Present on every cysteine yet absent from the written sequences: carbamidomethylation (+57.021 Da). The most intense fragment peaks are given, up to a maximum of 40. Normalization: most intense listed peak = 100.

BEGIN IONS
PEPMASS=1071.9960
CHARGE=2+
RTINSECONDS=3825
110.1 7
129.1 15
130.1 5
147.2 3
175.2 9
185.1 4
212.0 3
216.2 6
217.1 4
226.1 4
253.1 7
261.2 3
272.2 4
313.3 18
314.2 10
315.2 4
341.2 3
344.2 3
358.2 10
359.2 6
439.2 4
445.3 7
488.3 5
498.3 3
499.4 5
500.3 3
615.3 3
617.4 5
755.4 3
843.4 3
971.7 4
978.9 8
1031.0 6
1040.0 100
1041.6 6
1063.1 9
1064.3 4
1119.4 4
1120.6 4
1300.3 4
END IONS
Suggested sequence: [-17.0265]-QM[+15.9949]LQEMGREPTPEELAER, 65%; alternatively [-17.0265]-QMLQEM[+15.9949]GREPTPEELAER, 25%
Measured neutral mass: 2141.977 Da
Peaks accounted for (top candidate):
175.2	y1
488.3	y4
617.4	y5
843.4	y7
1041.6	y9
358.2	y3-NH3
344.2	a3
1063.1	p-H2O(2+)

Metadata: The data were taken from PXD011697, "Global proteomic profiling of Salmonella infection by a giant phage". Biological source: Salmonella phage SPN3US. Experimental condition: material: cells; medium: M9CA medium with glucose. The peptides result from digestion with trypsin. The spectra were recorded on Orbitrap Fusion Lumos. Fragment masses are of low resolution, good to about 0.5 m/z.